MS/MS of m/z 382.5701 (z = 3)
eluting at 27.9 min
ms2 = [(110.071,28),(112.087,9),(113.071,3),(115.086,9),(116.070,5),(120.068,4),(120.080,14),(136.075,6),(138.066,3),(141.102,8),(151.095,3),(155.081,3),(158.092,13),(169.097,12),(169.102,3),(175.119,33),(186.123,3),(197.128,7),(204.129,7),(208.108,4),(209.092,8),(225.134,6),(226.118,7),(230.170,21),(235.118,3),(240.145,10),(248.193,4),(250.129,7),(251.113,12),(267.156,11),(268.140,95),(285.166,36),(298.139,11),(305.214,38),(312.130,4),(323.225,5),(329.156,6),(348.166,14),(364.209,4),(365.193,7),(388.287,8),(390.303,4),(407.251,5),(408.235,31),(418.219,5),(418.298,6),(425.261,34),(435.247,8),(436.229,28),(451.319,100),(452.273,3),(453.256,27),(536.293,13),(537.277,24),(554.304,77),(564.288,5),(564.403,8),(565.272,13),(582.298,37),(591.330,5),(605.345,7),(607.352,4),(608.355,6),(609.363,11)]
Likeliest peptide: QRPAEIK(tmtpro) (confidence 95%)
PTMs: a TMTpro tag on K7 | Precursor error: -0.4 ppm | Share of listed intensity explained: 57% | Cleavages seen: 4 of 6 | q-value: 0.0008 | Neutral mass: 1144.688 Da | Order not fixed by the main ion series: Q1-R2, P3-A4
Identified fragments:
112.087,imm R-NH3
267.156,b2-H2O
268.140,b2-NH3
285.166,b2
298.139,internal PAE
305.214,whole tag
364.209,b3-H2O
365.193,b3-NH3
425.261,a4
435.247,b4-H2O
436.229,b4-NH3
451.319,y1
453.256,b4
554.304,a5
564.288,b5-H2O
564.403,y2
565.272,b5-NH3
582.298,b5

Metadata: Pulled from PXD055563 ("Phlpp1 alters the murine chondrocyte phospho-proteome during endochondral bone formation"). Origin (species): Mus musculus. Sample conditions: material: chondrocytes; extract: total protein (unenriched); fraction: 03. The digesting enzyme was trypsin. For these measurements the instrument was Orbitrap Fusion Lumos.